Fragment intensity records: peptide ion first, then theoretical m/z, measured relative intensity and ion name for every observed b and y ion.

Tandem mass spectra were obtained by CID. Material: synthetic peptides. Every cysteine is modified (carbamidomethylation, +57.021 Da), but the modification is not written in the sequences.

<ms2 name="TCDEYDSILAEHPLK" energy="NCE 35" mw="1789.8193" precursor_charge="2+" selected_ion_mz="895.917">
<masses>262.086 357.250 377.113 460.782 494.309 506.155 561.811 623.351 643.343 669.218 694.388 707.864 765.378 766.322 784.245 807.472 822.864 845.393 871.277 920.556 984.362 1007.588 1097.446 1122.615 1168.483 1285.679 1297.525 1414.721 1434.584 1529.748 1531.637 1644.721</masses>
<heights>4 42 13 1 35 19 1 35 4 9 86 12 26 12 27 100 3 9 9 22 18 62 15 60 9 43 20 15 43 25 8 5</heights>
<annotation>"b2+" "y3+" "b3+" "y8++" "y4+" "b4+" "y10++" "y5+" "y11++" "b5+" "y6+" "y12++" "y13++" "b13++" "b6+" "y7+" "b14++" "y14++" "b7+" "y8+" "b8+" "y9+" "b9+" "y10+" "b10+" "y11+" "b11+" "y12+" "b12+" "y13+" "b13+" "b14+"</annotation>
</ms2>

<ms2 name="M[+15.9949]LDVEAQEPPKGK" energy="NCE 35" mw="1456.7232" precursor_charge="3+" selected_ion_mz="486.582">
<masses>261.127 263.671 376.154 392.222 427.740 429.282 475.222 492.261 526.335 541.796 599.309 604.265 655.377 656.316 675.302 803.360 932.403</masses>
<heights>11 15 7 3 26 8 15 5 39 15 100 10 20 13 7 3 2</heights>
<annotation>"b2+" "y5++" "b3+" "y7++" "y8++" "y4+" "b4+" "y9++" "y5+" "y10++" "y11++" "b5+" "y6+" "b12++" "b6+" "b7+" "b8+"</annotation>
</ms2>

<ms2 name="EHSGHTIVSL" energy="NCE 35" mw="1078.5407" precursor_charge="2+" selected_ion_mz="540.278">
<masses>219.134 267.109 318.202 325.138 354.141 363.711 381.680 411.162 431.286 474.730 475.756 532.334 548.221 649.269 726.414 762.353 813.446 861.421 948.453</masses>
<heights>57 13 21 1 2 3 16 2 52 90 23 100 1 5 8 35 17 67 4</heights>
<annotation>"y2+" "b2+" "y3+" "b6++" "b3+" "y7++" "b7++" "b4+" "y4+" "b9++" "y9++" "y5+" "b5+" "b6+" "y7+" "b7+" "y8+" "b8+" "b9+"</annotation>
</ms2>

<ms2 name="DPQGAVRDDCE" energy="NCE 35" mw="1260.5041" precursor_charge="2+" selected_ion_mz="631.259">
<masses>213.087 308.091 341.146 397.161 398.167 420.204 423.118 432.679 461.190 469.204 477.717 525.219 538.145 557.733 568.273 573.746 694.246 724.374 793.315 839.401 864.352 921.373 954.428 1049.432 1114.458</masses>
<heights>3 19 9 2 10 5 5 2 2 37 7 55 10 74 50 73 71 20 59 13 29 100 31 7 10</heights>
<annotation>"b2+" "y2+" "b3+" "y6++" "b4+" "b8++" "y3+" "y7++" "y8++" "b5+" "b9++" "y9++" "y4+" "b10++" "b6+" "y10++" "y5+" "b7+" "y6+" "b8+" "y7+" "y8+" "b9+" "y9+" "b10+"</annotation>
</ms2>

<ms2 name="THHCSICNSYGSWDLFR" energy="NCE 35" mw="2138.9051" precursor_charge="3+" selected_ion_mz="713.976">
<masses>239.114 322.187 368.663 376.173 435.271 440.719 448.679 505.700 522.251 536.203 549.216 550.298 565.767 622.788 623.235 630.748 659.259 702.775 736.320 759.346 795.814 802.862 823.410 853.328 880.431 882.877 896.350 909.870 951.406 983.404 1010.393 1019.936 1043.495 1097.425 1130.526 1244.569 1260.488 1404.542</masses>
<heights>3 6 4 2 10 1 8 18 5 4 51 31 3 35 9 35 32 44 36 1 9 3 18 11 100 10 6 7 9 33 4 2 30 3 9 4 1 2</heights>
<annotation>"b2+" "y2+" "b6++" "b3+" "y3+" "y7++" "b7++" "b8++" "y8++" "b4+" "b9++" "y4+" "y9++" "y10++" "b5+" "b10++" "b11++" "b12++" "b6+" "y12++" "b13++" "y13++" "y6+" "b14++" "y7+" "y14++" "b7+" "b15++" "y15++" "b16++" "b8+" "y16++" "y8+" "b9+" "y9+" "y10+" "b10+" "b12+"</annotation>
</ms2>

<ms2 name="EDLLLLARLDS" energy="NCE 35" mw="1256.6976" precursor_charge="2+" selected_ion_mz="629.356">
<masses>221.077 245.077 334.161 358.161 450.779 462.779 471.245 490.262 507.321 519.321 561.299 564.835 576.835 584.329 674.383 697.413 768.450 787.467 900.551 924.551 1013.635 1037.635 1152.662</masses>
<heights>4 5 5 13 1 13 15 39 6 5 58 8 100 36 65 31 22 42 11 27 6 22 3</heights>
<annotation>"y2+" "b2+" "y3+" "b3+" "y8++" "b8++" "b4+" "y4+" "y9++" "b9++" "y5+" "y10++" "b10++" "b5+" "y6+" "b6+" "b7+" "y7+" "y8+" "b8+" "y9+" "b9+" "b10+"</annotation>
</ms2>

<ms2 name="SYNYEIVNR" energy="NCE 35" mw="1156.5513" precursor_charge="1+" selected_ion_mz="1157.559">
<masses>365.146 388.230 501.314 528.209 630.357 657.251 770.336 793.420 869.404 907.463 983.447 1070.526</masses>
<heights>10 12 100 17 9 33 24 29 12 23 3 8</heights>
<annotation>"b3+" "y3+" "y4+" "b4+" "y5+" "b5+" "b6+" "y6+" "b7+" "y7+" "b8+" "y8+"</annotation>
</ms2>

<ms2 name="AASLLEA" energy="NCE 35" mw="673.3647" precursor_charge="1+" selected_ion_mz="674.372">
<masses>230.114 332.182 343.198 445.266 456.282 532.298 585.324 603.335</masses>
<heights>2 3 6 2 61 5 100 4</heights>
<annotation>"b3+" "y3+" "b4+" "y4+" "b5+" "y5+" "b6+" "y6+"</annotation>
</ms2>

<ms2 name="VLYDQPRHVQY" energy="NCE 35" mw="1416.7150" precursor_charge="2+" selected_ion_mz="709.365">
<masses>213.160 310.140 376.223 409.208 464.243 491.250 505.264 521.757 546.267 554.799 603.289 619.309 659.831 702.368 799.421 872.462 927.480 1009.521 1042.506 1108.590 1205.570</masses>
<heights>6 8 3 3 6 22 17 7 10 21 61 100 20 3 68 9 38 20 16 45 18</heights>
<annotation>"b2+" "y2+" "b3+" "y3+" "y7++" "b4+" "b8++" "y8++" "y4+" "b9++" "y9++" "b5+" "y10++" "y5+" "y6+" "b7+" "y7+" "b8+" "y8+" "b9+" "y9+"</annotation>
</ms2>

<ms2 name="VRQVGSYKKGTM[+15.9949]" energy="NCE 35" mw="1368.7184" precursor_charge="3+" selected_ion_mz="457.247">
<masses>166.053 256.177 290.660 372.191 384.235 415.707 444.218 483.304 523.809 540.325 552.320 557.782 580.312 602.844 627.357 743.376 790.421</masses>
<heights>11 11 5 26 16 26 11 16 16 26 11 11 37 100 26 11 21</heights>
<annotation>"y1+" "b2+" "y5++" "y6++" "b3+" "y7++" "y8++" "b4+" "b9++" "b5+" "b10++" "y10++" "y5+" "b11++" "b6+" "y6+" "b7+"</annotation>
</ms2>

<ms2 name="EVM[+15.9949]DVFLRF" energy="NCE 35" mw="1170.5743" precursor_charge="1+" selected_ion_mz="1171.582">
<masses>376.154 435.271 582.340 590.249 681.408 737.317 796.435 850.401 943.471 1006.503 1042.539</masses>
<heights>1 1 6 1 100 3 9 1 2 14 13</heights>
<annotation>"b3+" "y3+" "y4+" "b5+" "y5+" "b6+" "y6+" "b7+" "y7+" "b8+" "y8+"</annotation>
</ms2>